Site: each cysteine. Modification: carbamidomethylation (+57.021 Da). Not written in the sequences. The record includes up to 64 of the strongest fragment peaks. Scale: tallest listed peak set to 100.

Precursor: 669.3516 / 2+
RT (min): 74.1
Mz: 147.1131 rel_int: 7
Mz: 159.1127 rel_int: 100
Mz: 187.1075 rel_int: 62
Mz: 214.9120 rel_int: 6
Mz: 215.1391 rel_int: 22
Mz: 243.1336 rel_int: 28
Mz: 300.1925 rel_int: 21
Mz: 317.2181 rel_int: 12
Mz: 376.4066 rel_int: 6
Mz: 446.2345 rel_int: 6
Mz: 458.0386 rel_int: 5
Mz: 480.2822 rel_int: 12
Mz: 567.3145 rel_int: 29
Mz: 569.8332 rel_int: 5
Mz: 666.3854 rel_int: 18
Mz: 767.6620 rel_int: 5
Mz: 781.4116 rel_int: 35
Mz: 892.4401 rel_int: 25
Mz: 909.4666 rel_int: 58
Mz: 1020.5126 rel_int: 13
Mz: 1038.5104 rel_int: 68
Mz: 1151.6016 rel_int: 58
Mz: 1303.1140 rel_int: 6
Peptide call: SVLEQDVSYGLK
Posterior probability: 99%
PTMs: none
Theoretical neutral mass: 1336.6874 Da
Matched intensity: 94%
Bonds covered: 9 of 11
Protein match: Pentatricopeptide repeat-containing protein 2, mitochondrial (BV898_06269, A0A1W0WX04)
Residues: 295-306
Organism: Hypsibius exemplaris
Neutral mass: 1336.689 Da
Order taken from the database: S1-V2, G10-L11
Peak identities: 147.11 (y1); 317.22 (y3); 480.28 (y4); 567.31 (y5); 666.39 (y6); 781.41 (y7); 909.47 (y8); 1038.51 (y9); 1151.60 (y10); 187.11 (b2); 300.19 (b3); 892.44 (y8-NH3); 446.23 (y8-H2O^2); 1020.51 (y9-H2O); 159.11 (a2); 215.14 (int(LE-CO)); 243.13 (int(LE))

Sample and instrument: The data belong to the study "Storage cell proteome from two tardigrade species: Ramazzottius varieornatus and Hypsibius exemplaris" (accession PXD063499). The study's record names Ramazzottius varieornatus and Hypsibius exemplaris. Recorded for this sample: material: storage cells; treatment: starved 48 h. The protease here was trypsin. Which instrument and fragmentation? Orbitrap Exploris 480 and HCD.